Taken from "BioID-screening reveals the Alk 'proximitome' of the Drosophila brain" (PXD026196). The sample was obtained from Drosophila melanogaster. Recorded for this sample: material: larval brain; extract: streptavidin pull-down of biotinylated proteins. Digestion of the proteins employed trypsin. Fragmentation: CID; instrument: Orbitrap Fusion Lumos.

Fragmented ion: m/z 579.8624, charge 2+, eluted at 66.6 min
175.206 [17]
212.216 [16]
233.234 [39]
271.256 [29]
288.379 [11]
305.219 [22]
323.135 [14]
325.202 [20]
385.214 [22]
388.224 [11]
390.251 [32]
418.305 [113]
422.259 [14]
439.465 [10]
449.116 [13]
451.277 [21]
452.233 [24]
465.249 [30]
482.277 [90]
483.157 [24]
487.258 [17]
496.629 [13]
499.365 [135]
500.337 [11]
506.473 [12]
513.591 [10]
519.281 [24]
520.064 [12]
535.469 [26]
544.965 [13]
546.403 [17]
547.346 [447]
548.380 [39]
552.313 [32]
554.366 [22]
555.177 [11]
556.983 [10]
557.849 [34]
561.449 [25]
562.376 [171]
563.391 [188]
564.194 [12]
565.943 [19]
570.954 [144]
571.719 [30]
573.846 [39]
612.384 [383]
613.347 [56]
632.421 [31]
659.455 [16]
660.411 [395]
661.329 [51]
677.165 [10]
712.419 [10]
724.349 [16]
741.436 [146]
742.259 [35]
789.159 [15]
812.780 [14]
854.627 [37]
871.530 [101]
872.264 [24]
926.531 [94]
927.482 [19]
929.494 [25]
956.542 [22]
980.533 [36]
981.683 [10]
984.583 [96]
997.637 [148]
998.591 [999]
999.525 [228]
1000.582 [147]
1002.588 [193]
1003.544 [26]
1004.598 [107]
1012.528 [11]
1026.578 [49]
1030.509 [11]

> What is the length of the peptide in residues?
The peptide is 7 residues long.

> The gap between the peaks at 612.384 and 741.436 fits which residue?
Difference 129.052, in line with glutamate (E) (residue mass 129.043).

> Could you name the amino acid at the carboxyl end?
R = arginine.

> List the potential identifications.
1) (+304.21)-LEIPNIR: 98%

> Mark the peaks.
612.38 y5, 741.44 y6, 418.31 b1, 547.35 b2, 660.41 b3, 871.53 b5, 984.58 b6, 385.21 y3-NH3, 482.28 y4-NH3, 632.42 a3, 305.22 whole tag

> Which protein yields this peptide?
Terribly reduced optic lobes, isoform BD (trol, A0ACD4DAU3), residues 1390 to 1396.

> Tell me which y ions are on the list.
y5 and y6.